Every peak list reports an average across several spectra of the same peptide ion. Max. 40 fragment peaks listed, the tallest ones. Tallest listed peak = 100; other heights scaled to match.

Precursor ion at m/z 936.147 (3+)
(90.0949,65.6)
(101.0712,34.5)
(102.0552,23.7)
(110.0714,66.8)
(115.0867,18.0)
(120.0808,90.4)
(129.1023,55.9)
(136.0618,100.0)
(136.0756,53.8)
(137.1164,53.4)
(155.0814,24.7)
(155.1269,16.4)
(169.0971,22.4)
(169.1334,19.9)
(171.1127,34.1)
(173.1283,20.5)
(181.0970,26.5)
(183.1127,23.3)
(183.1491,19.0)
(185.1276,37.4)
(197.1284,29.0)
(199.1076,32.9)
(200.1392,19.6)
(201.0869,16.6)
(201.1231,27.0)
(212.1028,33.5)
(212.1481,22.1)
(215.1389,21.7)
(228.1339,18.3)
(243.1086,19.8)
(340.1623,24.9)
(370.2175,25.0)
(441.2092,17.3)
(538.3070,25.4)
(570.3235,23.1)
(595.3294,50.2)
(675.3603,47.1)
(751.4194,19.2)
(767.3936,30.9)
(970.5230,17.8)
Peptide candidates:
1. TPNQAQYIANILDHDITFGVGPAGTGK(+8.01)	90%
Mods: a heavy SILAC label on K27
Theoretical neutral mass: 2805.4177 Da
Bonds covered: 8 of 26
Annotation: [(101.07, "Imm-Q"), (110.07, "Imm-H"), (120.08, "Imm-F"), (136.08, "Imm-Y"), (137.12, "y1-18"), (155.13, "y1"), (171.11, "a2"), (181.10, "b2-18"), (199.11, "b2"), (212.15, "y2"), (340.16, "internal PNQ"), (370.22, "y4"), (441.21, "b4"), (538.31, "y6"), (595.33, "y7"), (751.42, "y9")]

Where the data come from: Species: Escherichia coli. How were the ions fragmented? By HCD.